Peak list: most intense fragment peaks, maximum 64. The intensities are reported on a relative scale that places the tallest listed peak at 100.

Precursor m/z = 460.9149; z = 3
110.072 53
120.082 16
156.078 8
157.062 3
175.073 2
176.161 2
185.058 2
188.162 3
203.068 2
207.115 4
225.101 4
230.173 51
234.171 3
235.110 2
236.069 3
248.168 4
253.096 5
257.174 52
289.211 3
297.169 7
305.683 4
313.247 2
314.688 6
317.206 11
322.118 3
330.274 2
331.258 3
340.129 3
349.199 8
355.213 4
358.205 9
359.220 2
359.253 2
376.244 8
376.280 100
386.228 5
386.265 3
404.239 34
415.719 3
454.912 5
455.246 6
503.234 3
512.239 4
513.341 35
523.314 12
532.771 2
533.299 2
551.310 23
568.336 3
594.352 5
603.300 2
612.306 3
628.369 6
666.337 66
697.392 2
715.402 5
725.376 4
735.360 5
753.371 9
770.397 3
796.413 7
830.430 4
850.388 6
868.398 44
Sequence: [TMT6plex]-SSFDSDHK[TMT6plex]
Confidence: very high
Modifications: a TMT 6/10/11-plex tag on the N-terminus and a TMT 6/10/11-plex tag on K8
Bonds covered: 7 of 7
From protein: Transcriptional regulator, GntR family (Dhaf_0194, B8FZH9)
Location: 208-215
Taxon: Desulfitobacterium hafniense
Neutral mass: 1379.723 Da
Assignments: 110.07 (Imm-H) | 120.08 (Imm-F) | 175.07 (int. DS-CO) | 185.06 (int. DS-H2O) | 203.07 (int. DS) | 207.12 (int. SF-CO) | 225.10 (int. DH-CO) | 230.17 (intact tag) | 235.11 (int. SF) | 253.10 (int. DH) | 257.17 (y2²⁺) | 289.21 (a1) | 305.68 (y3-H2O²⁺) | 314.69 (y3²⁺) | 317.21 (b1) | 322.12 (int. SDH-H2O) | 340.13 (int. SDH) | 349.20 (y4-H2O²⁺) | 358.21 (y4²⁺) | 359.25 (y1-NH3) | 376.24 (a2) | 376.28 (y1) | 386.23 (b2-H2O) | 404.24 (b2) | 415.72 (y5²⁺) | 454.91 (prec-H2O³⁺) | 455.25 (prec-H2O³⁺ M+1) | 503.23 (b7²⁺) | 513.34 (y2) | 523.31 (a3) | 532.77 (y7²⁺) | 533.30 (b3-H2O) | 551.31 (b3) | 628.37 (y3) | 666.34 (b4) | 697.39 (y4-H2O) | 715.40 (y4) | 725.38 (a5) | 735.36 (b5-H2O) | 753.37 (b5) | 830.43 (y5) | 850.39 (b6-H2O) | 868.40 (b6)

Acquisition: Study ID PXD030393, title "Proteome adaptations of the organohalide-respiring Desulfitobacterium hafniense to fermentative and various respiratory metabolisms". This sample is of Desulfitobacterium hafniense DCB-2 origin. Recorded for this sample: strain: DCB-2; material: cells; extract: OFF-Gel peptide fraction; fraction: 05. Protease used: trypsin. The instrument was Orbitrap Fusion Lumos, and the fragmentation method was HCD.